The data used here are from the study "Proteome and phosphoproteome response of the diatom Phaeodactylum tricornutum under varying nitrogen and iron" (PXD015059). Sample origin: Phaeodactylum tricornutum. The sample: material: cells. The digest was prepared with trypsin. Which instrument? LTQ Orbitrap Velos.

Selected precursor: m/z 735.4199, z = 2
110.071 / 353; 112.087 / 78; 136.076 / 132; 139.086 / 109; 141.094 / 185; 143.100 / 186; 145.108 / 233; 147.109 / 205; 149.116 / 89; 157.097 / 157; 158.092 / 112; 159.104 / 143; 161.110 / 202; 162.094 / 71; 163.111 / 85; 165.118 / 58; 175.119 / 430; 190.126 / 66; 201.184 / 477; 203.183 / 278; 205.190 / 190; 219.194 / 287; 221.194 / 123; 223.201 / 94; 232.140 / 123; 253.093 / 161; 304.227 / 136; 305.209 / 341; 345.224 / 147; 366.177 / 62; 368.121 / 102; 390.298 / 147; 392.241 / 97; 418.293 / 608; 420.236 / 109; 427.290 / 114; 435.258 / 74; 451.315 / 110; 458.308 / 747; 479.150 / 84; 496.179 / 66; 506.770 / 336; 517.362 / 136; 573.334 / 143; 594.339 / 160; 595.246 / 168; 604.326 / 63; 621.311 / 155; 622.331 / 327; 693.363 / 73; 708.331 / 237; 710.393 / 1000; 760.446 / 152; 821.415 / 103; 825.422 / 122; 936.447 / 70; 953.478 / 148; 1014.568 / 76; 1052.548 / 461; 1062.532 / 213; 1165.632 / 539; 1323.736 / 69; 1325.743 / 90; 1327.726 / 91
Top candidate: (+304.21)-IVQDHDLLGR
Conf.: 99%
Alternative assignments: none
PTMs: an iTRAQ 8-plex tag on the N-terminus | Elemental formula: C57[13C]7H108N19[15N]O19 | Calculated mass: 1468.8305 Da | Precursor error: -3.6 ppm | Matched intensity: 46% | Backbone bonds with an ion: 9 of 9 | From protein: NAD-dependent epimerase/dehydratase domain-containing protein (PTTT1_LOCUS33322, A0A8J9X8X2) | Residues: 158-167 | Protein's organism: Phaeodactylum tricornutum | Neutral mass: 1468.825 Da | Residues whose order the peaks leave open: none
Fragment ions: 710.393 (y6) | 458.308 (y4) | 418.293 (b1) | 1052.548 (y9) | 175.119 (y1) | 110.071 (imm. H) | 506.770 (b6++) | 253.093 (internal DH) | 760.446 (b4) | 953.478 (y8) | 390.298 (a1) | 345.224 (y3) | 573.334 (y5) | 517.362 (b2) | 232.140 (y2) | 825.422 (y7) | 158.092 (y1-NH3) | 368.121 (internal DHD) | 112.087 (imm. R-NH3) | 693.363 (y6-NH3) | 936.447 (y8-NH3) | 496.179 (internal QDHD) | 366.177 (internal HDL)